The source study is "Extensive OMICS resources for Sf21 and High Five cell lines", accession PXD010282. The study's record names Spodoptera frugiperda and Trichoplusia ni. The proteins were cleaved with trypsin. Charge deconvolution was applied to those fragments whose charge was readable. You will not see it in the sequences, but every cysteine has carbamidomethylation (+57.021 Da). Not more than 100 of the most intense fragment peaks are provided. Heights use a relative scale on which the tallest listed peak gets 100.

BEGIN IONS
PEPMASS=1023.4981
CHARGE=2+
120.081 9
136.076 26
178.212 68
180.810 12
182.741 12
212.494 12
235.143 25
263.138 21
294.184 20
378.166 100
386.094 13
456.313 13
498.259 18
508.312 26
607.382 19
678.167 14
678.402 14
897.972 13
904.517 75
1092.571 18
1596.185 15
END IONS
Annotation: y2 +FK = 294.184 | y4 +TI = 508.312 | y5 +V = 607.382 | y8 +PEA = 904.517 | y10 +GM = 1092.571 | b2 +YV = 263.138 | b3 +D = 378.166 | a2 = 235.143 | int. PEAVT = 498.259 | F immonium = 120.081 | Y immonium = 136.076
Likeliest peptide: YVDIFNSDGMPEAVTIFK (prob. 0.90)
Calculated monoisotopic mass: 2044.9816 Da; Precursor mass error: +0.0 ppm; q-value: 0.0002; Organism: Trichoplusia ni; Precursor neutral mass: 2044.982 Da; Residues the ladder does not order: Y1-V2, I4-D8, G9-M10, P11-A13, T15-I16, F17-K18